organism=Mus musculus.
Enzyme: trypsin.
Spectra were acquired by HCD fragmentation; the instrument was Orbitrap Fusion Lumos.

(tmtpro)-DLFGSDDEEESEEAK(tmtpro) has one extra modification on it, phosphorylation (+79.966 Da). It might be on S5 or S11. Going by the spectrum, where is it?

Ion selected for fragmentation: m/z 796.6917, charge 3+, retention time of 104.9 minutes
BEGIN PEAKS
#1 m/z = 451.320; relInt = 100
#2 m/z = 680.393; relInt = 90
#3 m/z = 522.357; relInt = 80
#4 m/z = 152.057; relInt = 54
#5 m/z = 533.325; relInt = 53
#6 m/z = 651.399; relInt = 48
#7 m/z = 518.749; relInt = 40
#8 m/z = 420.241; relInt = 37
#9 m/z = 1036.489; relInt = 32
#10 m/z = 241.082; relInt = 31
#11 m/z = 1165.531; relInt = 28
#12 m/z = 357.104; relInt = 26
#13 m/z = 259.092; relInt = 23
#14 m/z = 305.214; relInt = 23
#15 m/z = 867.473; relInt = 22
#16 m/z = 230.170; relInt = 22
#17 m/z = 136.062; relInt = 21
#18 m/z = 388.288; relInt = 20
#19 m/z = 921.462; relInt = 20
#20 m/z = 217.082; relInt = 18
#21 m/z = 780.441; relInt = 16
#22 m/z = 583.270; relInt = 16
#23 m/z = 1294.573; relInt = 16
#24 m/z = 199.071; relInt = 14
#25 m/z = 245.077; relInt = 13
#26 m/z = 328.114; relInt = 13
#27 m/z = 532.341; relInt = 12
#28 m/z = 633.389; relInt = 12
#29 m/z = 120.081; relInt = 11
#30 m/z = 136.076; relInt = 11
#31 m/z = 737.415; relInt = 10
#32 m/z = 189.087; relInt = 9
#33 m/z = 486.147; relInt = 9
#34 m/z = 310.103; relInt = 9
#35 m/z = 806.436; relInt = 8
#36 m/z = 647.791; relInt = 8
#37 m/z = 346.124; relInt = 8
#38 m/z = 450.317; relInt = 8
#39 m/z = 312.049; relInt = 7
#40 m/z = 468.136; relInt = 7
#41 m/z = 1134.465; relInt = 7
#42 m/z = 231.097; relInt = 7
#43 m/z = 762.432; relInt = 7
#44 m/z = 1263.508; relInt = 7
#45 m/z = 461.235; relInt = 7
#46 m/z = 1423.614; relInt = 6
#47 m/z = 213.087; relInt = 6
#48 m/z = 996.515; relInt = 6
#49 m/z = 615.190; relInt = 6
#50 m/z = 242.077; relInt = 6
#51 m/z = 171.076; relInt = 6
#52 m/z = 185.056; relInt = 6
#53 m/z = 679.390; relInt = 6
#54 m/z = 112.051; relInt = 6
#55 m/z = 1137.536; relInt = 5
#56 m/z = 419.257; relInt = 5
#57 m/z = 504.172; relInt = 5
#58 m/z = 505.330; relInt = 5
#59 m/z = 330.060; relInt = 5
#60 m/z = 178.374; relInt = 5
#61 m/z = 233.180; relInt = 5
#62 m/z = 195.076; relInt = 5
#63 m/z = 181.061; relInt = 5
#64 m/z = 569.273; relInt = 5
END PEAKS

The assignment to S5 agrees with y(5) at 867.473, b(7) at 1134.465 and b(8) at 1263.508, while the assignment to S11 does not. The peptide is (tmtpro)-DLFGS(ph)DDEEESEEAK(tmtpro); the site is S5.

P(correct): 0.99
Assignments:
- 120.081: F immonium
- 189.087: int ES-CO
- 199.071: int ES-H2O
- 217.082: int ES
- 231.097: int EE-CO
- 241.082: int EE-H2O
- 245.077: int DE
- 259.092: int EE
- 305.214: tag ion
- 328.114: int EES-H2O
- 346.124: int EES
- 420.241: b(1)
- 451.320: y(1)
- 505.330: a(2)
- 522.357: y(2)
- 533.325: b(2)
- 633.389: y(3)-H2O
- 651.399: y(3)
- 680.393: b(3)
- 737.415: b(4)
- 762.432: y(4)-H2O
- 780.441: y(4)
- 806.436: b(5)-H3PO4
- 867.473: y(5)
- 921.462: b(6)-H3PO4
- 996.515: y(6)
- 1036.489: b(7)-H3PO4
- 1134.465: b(7)
- 1165.531: b(8)-H3PO4
- 1263.508: b(8)
- 1294.573: b(9)-H3PO4
- 1423.614: b(10)-H3PO4